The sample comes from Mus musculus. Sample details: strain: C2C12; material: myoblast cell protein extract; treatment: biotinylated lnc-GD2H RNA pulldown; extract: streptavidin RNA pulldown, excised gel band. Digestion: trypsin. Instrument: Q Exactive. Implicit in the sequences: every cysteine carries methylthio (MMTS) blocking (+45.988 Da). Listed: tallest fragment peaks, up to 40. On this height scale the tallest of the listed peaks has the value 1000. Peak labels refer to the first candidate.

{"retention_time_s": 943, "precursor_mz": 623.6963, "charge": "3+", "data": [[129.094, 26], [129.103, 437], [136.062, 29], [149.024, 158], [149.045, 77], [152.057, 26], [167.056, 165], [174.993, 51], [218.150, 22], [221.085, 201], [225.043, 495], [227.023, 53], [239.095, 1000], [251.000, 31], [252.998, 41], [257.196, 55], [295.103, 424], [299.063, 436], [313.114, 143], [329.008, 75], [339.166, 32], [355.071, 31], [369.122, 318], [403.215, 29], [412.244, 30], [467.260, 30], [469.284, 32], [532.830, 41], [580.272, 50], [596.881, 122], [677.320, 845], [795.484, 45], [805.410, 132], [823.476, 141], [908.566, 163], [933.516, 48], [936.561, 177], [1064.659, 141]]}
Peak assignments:
- 580.27: y6
- 677.32: y7
- 339.17: y7 2+
- 805.41: y8
- 403.22: y8 2+
- 933.52: y9
- 467.26: y9 2+
- 823.48: b8
- 412.24: b8 2+
- 936.56: b9
- 1064.66: b10
- 532.83: b10 2+
- 596.88: b11 2+
- 795.48: a8
- 908.57: a9
Interpretation: KARPSPSVIKKPSGSSSR - fairly high, 90%
Modifications: none
Formula: C79H141N27O25
Calculated monoisotopic mass: 1868.0592 Da
Precursor mass error: +4.2 ppm
Matched intensity: 32%
Backbone bonds with an ion: 5 of 17
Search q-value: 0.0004
Organism: Mus musculus
Precursor neutral mass: 1868.067 Da